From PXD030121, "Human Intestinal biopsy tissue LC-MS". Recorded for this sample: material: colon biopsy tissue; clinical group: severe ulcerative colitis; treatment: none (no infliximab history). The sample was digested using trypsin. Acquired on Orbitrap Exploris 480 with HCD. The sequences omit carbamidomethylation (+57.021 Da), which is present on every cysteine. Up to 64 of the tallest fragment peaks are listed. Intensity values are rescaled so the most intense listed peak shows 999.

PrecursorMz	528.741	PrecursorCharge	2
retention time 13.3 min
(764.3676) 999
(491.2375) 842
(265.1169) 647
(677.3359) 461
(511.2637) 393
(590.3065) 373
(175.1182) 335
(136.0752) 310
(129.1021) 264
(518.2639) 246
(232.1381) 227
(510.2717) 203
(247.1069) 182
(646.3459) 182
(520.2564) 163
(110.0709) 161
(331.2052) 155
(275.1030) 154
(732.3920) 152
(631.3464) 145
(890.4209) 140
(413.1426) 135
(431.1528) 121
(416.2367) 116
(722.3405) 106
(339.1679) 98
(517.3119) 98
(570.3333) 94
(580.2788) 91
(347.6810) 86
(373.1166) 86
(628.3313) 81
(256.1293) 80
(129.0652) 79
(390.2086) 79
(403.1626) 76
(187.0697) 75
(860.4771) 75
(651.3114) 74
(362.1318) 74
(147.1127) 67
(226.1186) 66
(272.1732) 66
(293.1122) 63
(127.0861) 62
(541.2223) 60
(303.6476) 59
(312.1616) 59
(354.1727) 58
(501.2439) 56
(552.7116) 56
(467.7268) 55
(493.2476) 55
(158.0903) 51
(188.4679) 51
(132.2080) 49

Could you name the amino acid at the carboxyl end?
That is arginine (R).

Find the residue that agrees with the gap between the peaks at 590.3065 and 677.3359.
It works out to 87.0294, which fits serine (S) (residue mass 87.0320).

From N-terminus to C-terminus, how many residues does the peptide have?
Peptide length = 9 residues.

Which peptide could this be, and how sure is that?
EYSSVCVGR 99%

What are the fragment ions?
136.0752: imm Y; 158.0903: y1-NH3; 175.1182: y1; 232.1381: y2; 265.1169: a2; 275.1030: b2-H2O; 293.1122: b2; 331.2052: y3; 339.1679: y6 2+; 362.1318: b3-H2O; 491.2375: y4; 590.3065: y5; 677.3359: y6; 764.3676: y7

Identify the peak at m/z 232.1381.
The peak at m/z 232.1381 belongs to y2, i.e. the last 2 residues (GR), charge 1+.

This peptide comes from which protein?
Rieske domain-containing protein (RFESD, Q8TAC1), residues 14 to 22.

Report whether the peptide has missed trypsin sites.
None.

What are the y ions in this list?
y1, y2, y3, y4, y5, y6 and y7.